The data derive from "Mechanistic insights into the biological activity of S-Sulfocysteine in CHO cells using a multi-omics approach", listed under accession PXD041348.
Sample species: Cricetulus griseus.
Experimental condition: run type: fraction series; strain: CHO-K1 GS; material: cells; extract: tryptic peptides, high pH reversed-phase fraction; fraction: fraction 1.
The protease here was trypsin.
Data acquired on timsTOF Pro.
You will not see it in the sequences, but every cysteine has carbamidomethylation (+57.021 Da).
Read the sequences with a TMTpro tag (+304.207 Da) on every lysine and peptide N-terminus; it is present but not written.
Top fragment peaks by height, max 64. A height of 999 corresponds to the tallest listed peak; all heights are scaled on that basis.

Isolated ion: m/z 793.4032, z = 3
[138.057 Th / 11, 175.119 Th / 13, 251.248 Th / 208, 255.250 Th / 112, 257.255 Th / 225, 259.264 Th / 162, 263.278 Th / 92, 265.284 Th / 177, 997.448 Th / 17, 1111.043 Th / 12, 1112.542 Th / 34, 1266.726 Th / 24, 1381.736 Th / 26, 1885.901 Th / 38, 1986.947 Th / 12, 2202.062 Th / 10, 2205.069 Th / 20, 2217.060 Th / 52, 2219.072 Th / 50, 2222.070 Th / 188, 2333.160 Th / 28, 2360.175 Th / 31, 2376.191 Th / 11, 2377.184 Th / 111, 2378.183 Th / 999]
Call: STPKEDDSSASTSQSSR
P(correct): 90%
Elemental formula: C83[13C]14H162N24[15N]4O40 | Monoisotopic mass: 2377.1854 Da | Explained intensity: 42% | Protein: Eukaryotic translation initiation factor 4B (Eif4b, G3IH96) | Location: 340-356 | Taxon: Cricetulus griseus | Observed mass: 2377.188 Da
Fragment annotation: 175.119 y1; 997.448 y10; 1885.901 y15; 1986.947 y16; 1266.726 b6; 1381.736 b7; 2378.183 p